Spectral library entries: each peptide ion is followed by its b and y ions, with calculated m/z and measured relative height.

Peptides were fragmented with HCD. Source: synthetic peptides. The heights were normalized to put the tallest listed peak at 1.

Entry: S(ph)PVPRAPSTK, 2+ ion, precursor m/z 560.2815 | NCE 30
m/z 147.113 (I=0.12) <y1>;
m/z 248.160 (I=0.05) <y2>;
m/z 265.058 (I=0.02) <b2>;
m/z 364.127 (I=0.20) <b3>;
m/z 378.722 (I=0.16) <y7^2+>;
m/z 428.256 (I=0.11) <y8^2+>;
m/z 432.245 (I=0.04) <y4>;
m/z 476.782 (I=0.91) <y9^2+>;
m/z 503.282 (I=0.05) <y5>;
m/z 659.383 (I=0.01) <y6>;
m/z 688.318 (I=0.02) <b6>;
m/z 756.436 (I=1.00) <y7>;
m/z 855.505 (I=0.05) <y8>;
m/z 872.403 (I=0.01) <b8>;
m/z 973.450 (I=0.03) <b9>

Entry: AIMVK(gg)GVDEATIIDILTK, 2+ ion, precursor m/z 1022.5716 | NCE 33
m/z 147.113 (I=0.10) <y1>;
m/z 185.128 (I=0.60) <b2>;
m/z 248.160 (I=0.28) <y2>;
m/z 316.169 (I=0.83) <b3>;
m/z 361.245 (I=0.26) <y3>;
m/z 415.237 (I=0.20) <b4>;
m/z 474.329 (I=0.27) <y4>;
m/z 589.356 (I=0.29) <y5>;
m/z 657.375 (I=0.23) <b5>;
m/z 702.440 (I=0.30) <y6>;
m/z 815.457 (I=0.24) <y14^2+>;
m/z 864.991 (I=0.11) <y15^2+>;
m/z 916.571 (I=0.16) <y8>;
m/z 928.492 (I=0.14) <b8>;
m/z 930.511 (I=0.07) <y16^2+>;
m/z 987.608 (I=0.24) <y9>;
m/z 1116.651 (I=0.21) <y10>;
m/z 1231.678 (I=0.42) <y11>;
m/z 1330.746 (I=0.17) <y12>;
m/z 1387.768 (I=1.00) <y13>;
m/z 1629.906 (I=0.25) <y14>;
m/z 1728.974 (I=0.07) <y15>

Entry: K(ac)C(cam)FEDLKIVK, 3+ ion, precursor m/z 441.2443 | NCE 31
m/z 147.113 (I=0.84) <y1>;
m/z 244.184 (I=0.07) <y4^2+>;
m/z 246.181 (I=0.59) <y2>;
m/z 300.726 (I=1.00) <y5^2+>;
m/z 331.143 (I=0.68) <b2>;
m/z 358.239 (I=0.07) <y6^2+>;
m/z 359.265 (I=0.67) <y3>;
m/z 422.761 (I=0.02) <y7^2+>;
m/z 478.212 (I=0.33) <b3>;
m/z 482.234 (I=0.02) <b7^2+>;
m/z 487.360 (I=0.60) <y4>;
m/z 496.295 (I=0.32) <y8^2+>;
m/z 538.776 (I=0.09) <b8^2+>;
m/z 576.310 (I=0.34) <y9^2+>;
m/z 588.310 (I=0.02) <b9^2+>;
m/z 600.444 (I=0.14) <y5>;
m/z 607.254 (I=0.17) <b4>;
m/z 715.471 (I=0.30) <y6>;
m/z 722.281 (I=0.44) <b5>;
m/z 835.365 (I=0.13) <b6>;
m/z 844.514 (I=0.27) <y7>;
m/z 963.460 (I=0.05) <b7>;
m/z 991.582 (I=0.06) <y8>

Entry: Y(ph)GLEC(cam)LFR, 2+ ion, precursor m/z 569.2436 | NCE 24
m/z 175.119 (I=0.32) <y1>;
m/z 301.058 (I=0.31) <b2>;
m/z 322.187 (I=0.57) <y2>;
m/z 362.676 (I=0.02) <y5^2+>;
m/z 414.142 (I=0.33) <b3>;
m/z 419.218 (I=0.21) <y6^2+>;
m/z 435.271 (I=0.31) <y3>;
m/z 447.729 (I=0.03) <y7^2+>;
m/z 543.185 (I=0.23) <b4>;
m/z 595.302 (I=1.00) <y4>;
m/z 703.216 (I=0.10) <b5>;
m/z 724.345 (I=1.00) <y5>;
m/z 816.300 (I=0.10) <b6>;
m/z 837.429 (I=0.18) <y6>;
m/z 894.450 (I=0.19) <y7>;
m/z 963.368 (I=0.08) <b7>

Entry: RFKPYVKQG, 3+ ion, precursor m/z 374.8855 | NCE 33
m/z 204.098 (I=0.17) <y2>;
m/z 216.134 (I=0.10) <y4^2+>;
m/z 265.166 (I=0.13) <b4^2+>;
m/z 304.177 (I=0.65) <b2>;
m/z 332.193 (I=0.24) <y3>;
m/z 346.192 (I=0.13) <y6^2+>;
m/z 346.698 (I=0.21) <b5^2+>;
m/z 396.232 (I=0.13) <b6^2+>;
m/z 432.272 (I=1.00) <b3>;
m/z 460.279 (I=0.22) <b7^2+>;
m/z 594.325 (I=0.16) <y5>;
m/z 692.388 (I=0.15) <b5>;
m/z 791.456 (I=0.22) <b6>

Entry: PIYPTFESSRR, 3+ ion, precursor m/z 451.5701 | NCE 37
m/z 175.119 (I=0.41) <y1>;
m/z 211.144 (I=0.29) <b2>;
m/z 253.146 (I=0.07) <y4^2+>;
m/z 317.667 (I=0.01) <y5^2+>;
m/z 331.220 (I=0.01) <y2>;
m/z 374.207 (I=0.02) <b3>;
m/z 391.201 (I=0.08) <y6^2+>;
m/z 418.252 (I=0.02) <y3>;
m/z 441.725 (I=0.16) <y7^2+>;
m/z 490.251 (I=1.00) <y8^2+>;
m/z 505.284 (I=0.08) <y4>;
m/z 571.783 (I=0.46) <y9^2+>;
m/z 628.325 (I=0.07) <y10^2+>;
m/z 634.327 (I=0.05) <y5>;
m/z 781.395 (I=0.06) <y6>;
m/z 882.443 (I=0.10) <y7>;
m/z 979.496 (I=0.07) <y8>

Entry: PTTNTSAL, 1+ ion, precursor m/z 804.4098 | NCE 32
m/z 199.108 (I=0.45) <b2>;
m/z 300.155 (I=0.37) <b3>;
m/z 414.198 (I=1.00) <b4>;
m/z 515.246 (I=0.53) <b5>;
m/z 602.278 (I=0.21) <b6>;
m/z 673.315 (I=0.25) <b7>

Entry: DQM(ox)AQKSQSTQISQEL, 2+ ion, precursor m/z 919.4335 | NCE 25
m/z 132.102 (I=0.14) <y1>;
m/z 244.093 (I=0.36) <b2>;
m/z 261.145 (I=0.44) <y2>;
m/z 389.203 (I=0.48) <y3>;
m/z 391.128 (I=0.47) <b3>;
m/z 462.165 (I=0.33) <b4>;
m/z 476.235 (I=1.00) <y4>;
m/z 589.319 (I=0.35) <y5>;
m/z 590.224 (I=0.37) <b5>;
m/z 625.278 (I=0.73) <b11^2+>;
m/z 681.820 (I=0.68) <b12^2+>;
m/z 717.378 (I=0.15) <y6>;
m/z 725.336 (I=0.22) <b13^2+>;
m/z 789.365 (I=0.21) <b14^2+>;
m/z 805.351 (I=0.22) <b7>;
m/z 818.425 (I=0.16) <y7>;
m/z 853.886 (I=0.72) <b15^2+>;
m/z 933.409 (I=0.51) <b8>;
m/z 1020.441 (I=0.28) <b9>;
m/z 1121.489 (I=0.25) <b10>;
m/z 1248.643 (I=0.21) <y11>;
m/z 1249.548 (I=0.44) <b11>;
m/z 1362.632 (I=0.82) <b12>;
m/z 1449.664 (I=0.25) <b13>

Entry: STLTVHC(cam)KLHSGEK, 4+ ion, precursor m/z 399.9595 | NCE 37
m/z 147.113 (I=0.60) <y1>;
m/z 189.087 (I=0.40) <b2>;
m/z 276.155 (I=0.14) <y2>;
m/z 279.138 (I=0.12) <y5^2+>;
m/z 320.177 (I=0.20) <b6^2+>;
m/z 333.177 (I=0.40) <y3>;
m/z 365.850 (I=0.30) <y9^3+>;
m/z 398.873 (I=0.07) <y10^3+>;
m/z 420.209 (I=1.00) <y4>;
m/z 422.220 (I=0.02) <b11^3+>;
m/z 432.556 (I=0.03) <y11^3+>;
m/z 479.742 (I=0.26) <y8^2+>;
m/z 548.272 (I=1.00) <y9^2+>;
m/z 557.268 (I=0.70) <y5>;
m/z 597.806 (I=0.13) <y10^2+>;
m/z 648.330 (I=0.25) <y11^2+>;
m/z 670.352 (I=0.43) <y6>;
m/z 798.447 (I=0.38) <y7>;
m/z 958.477 (I=0.64) <y8>;
m/z 1095.536 (I=0.12) <y9>